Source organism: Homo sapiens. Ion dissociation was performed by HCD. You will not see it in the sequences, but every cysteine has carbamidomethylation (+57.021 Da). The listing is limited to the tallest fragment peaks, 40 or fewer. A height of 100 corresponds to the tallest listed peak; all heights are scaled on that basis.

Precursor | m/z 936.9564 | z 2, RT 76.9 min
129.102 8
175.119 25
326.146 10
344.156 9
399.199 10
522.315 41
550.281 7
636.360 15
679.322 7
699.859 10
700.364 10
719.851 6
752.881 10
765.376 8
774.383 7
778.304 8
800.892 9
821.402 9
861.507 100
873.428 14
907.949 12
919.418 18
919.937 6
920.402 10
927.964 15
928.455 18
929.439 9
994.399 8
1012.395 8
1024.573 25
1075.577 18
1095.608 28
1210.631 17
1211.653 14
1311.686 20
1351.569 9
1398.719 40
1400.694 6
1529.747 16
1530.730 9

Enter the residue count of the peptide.
It has 18 residues.

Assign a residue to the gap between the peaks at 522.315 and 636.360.
The peaks are 114.045 apart, matching asparagine (N) with residue mass 114.043.

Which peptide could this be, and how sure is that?
GAGSAMSTDAYPKNPHLR, probability 0.99

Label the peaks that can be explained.
175.119 y1 | 326.146 b5-H2O | 344.156 b5 | 522.315 y4 | 636.360 y5 | 699.859 y12++ | 700.364 y12++ 13C | 765.376 y13++ | 778.304 b9 | 800.892 y14++ | 861.507 y7 | 927.964 p-H2O++ | 928.455 p-NH3++ | 994.399 b11-H2O | 1012.395 b11 | 1024.573 y8 | 1095.608 y9 | 1210.631 y10 | 1311.686 y11 | 1351.569 b14 | 1398.719 y12 | 1529.747 y13

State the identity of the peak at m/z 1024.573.
At m/z 1024.573 the ion is y8, which denotes the last 8 residues (YPKNPHLR), charge 1+.

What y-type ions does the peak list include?
y1, y4, y5, y7, y8, y9, y10, y11, y12, y13 and y14.

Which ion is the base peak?
You are looking at y7 at m/z 861.507, which corresponds to the last 7 residues (PKNPHLR), charge 1+.